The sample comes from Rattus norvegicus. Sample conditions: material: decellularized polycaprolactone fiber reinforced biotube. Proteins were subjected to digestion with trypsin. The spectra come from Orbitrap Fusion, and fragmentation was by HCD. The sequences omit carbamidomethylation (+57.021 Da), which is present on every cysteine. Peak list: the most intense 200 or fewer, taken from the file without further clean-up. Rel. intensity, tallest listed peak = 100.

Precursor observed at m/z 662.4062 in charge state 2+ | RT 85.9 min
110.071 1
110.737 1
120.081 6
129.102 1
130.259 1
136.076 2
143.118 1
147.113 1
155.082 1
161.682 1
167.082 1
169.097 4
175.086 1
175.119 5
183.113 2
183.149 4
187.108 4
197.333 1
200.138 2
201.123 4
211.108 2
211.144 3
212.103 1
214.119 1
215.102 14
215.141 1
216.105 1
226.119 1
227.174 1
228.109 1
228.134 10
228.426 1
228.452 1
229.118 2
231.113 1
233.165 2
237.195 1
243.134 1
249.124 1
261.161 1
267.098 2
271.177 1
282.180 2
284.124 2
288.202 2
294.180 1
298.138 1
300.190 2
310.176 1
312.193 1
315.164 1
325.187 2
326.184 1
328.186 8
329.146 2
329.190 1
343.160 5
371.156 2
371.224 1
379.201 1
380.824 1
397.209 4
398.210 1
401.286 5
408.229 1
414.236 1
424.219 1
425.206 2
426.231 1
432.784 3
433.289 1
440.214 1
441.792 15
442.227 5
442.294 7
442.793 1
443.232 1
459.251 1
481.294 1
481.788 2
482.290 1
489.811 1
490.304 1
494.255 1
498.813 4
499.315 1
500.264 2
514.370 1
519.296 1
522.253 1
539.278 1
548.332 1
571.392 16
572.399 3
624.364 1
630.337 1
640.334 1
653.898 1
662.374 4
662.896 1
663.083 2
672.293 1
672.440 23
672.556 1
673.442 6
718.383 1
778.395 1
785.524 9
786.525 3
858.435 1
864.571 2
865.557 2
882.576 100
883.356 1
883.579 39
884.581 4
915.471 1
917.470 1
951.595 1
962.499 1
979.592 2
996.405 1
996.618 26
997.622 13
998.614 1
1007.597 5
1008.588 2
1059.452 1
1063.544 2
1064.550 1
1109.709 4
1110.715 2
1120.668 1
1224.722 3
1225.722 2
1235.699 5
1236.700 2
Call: VDINPLTGIILR (confidence 99%)
Mods: none; Elemental formula: C60H106N16O17; Theoretical neutral mass: 1322.7922 Da; Explained intensity: 78%; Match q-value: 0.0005; Precursor neutral mass: 1322.798 Da; Peptide ends: one end was not made by the enzyme; Order not fixed by the main ion series: none
Explained peaks:
175.12 y1
288.20 y2
401.29 y3
514.37 y4
571.39 y5
672.44 y6
785.52 y7
882.58 y8
441.79 y8++
996.62 y9
498.81 y9++
1109.71 y10
1224.72 y11
215.10 b2
328.19 b3
442.23 b4
539.28 b5
271.18 y2-NH3
864.57 y8-H2O
865.56 y8-NH3
432.78 y8-H2O++
979.59 y9-NH3
489.81 y9-H2O++
490.30 y9-NH3++
310.18 b3-H2O
424.22 b4-H2O
425.21 b4-NH3
522.25 b5-NH3
187.11 a2
300.19 a3
414.24 a4
183.15 int PL-CO
200.14 int IN-CO
201.12 int DI-CO
211.14 int PL
212.10 int NP
227.17 int II
228.13 int IN
229.12 int DI
294.18 int PLT-H2O
312.19 int PLT
325.19 int INP
343.16 int DIN
426.23 int NPLT
440.21 int DINP
216.11 b2 13C
329.19 b3 13C
433.29 y8-H2O++ 13C
442.29 y8++ 13C
442.79 y8++ 13C2
443.23 b4 13C
499.32 y9++ 13C
572.40 y5 13C
673.44 y6 13C
786.53 y7 13C
883.58 y8 13C
884.58 y8 13C2
997.62 y9 13C
1110.72 y10 13C
1225.72 y11 13C